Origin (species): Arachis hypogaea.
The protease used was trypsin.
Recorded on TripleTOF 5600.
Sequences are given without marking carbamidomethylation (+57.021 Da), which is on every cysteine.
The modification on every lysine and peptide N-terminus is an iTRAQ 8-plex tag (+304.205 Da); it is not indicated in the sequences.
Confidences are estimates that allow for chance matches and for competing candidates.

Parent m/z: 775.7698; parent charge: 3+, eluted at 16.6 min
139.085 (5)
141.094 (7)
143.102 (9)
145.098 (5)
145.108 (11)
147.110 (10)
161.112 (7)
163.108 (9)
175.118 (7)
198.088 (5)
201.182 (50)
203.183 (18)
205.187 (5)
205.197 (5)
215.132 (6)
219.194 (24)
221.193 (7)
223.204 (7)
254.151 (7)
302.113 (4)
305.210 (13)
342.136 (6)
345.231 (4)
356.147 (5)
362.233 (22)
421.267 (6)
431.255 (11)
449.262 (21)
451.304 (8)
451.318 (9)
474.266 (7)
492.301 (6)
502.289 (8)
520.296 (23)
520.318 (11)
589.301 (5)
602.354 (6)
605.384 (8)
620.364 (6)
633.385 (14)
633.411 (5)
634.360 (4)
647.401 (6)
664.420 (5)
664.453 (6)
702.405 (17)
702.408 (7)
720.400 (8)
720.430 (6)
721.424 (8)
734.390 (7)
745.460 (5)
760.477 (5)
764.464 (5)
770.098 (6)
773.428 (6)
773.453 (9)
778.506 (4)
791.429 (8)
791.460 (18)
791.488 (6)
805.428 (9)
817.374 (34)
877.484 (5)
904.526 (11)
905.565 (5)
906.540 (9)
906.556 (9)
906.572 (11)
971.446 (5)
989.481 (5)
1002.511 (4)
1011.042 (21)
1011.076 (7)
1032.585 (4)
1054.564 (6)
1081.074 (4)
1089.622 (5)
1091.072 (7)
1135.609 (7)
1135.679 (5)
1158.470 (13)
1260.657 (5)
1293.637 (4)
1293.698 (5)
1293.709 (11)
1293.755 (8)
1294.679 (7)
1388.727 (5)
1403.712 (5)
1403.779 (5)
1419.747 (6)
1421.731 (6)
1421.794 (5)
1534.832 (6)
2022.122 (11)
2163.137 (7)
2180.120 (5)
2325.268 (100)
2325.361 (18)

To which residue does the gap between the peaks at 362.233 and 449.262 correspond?
That is a gap of 87.029, so it matches serine (S) (residue mass 87.032).

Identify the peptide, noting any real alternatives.
GSALSALQGTNDEIGRK (99%)

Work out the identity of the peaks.
y1 = 451.318, y3 = 664.453, y5 = 906.572, y9 = 1293.709, y11 = 1534.832, b1 = 362.233, b2 = 449.262, b3 = 520.296, b4 = 633.385, b5 = 720.430, b6 = 791.460, b7 = 904.526, b8 = 1032.585, b9 = 1089.622, b12 = 1419.747, y10-H2O = 1403.779, b2-H2O = 431.255, b3-H2O = 502.289, b5-H2O = 702.408, b6-H2O = 773.453, a2 = 421.267, a3 = 492.301, precursor-NH3+++ = 770.098, intact tag = 305.210

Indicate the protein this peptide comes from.
Elongation factor Tu (Ahy_B06g080075, A0A444YGW9), residues 229 to 245; number of other genes with the same peptide: 1.

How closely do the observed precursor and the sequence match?
The error is -1.5 ppm, given a calculated m/z of 775.7709.

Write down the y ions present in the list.
y1, y3, y5, y9 and y11.

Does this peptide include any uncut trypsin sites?
Cleavage was missed after R16, for a total of 1.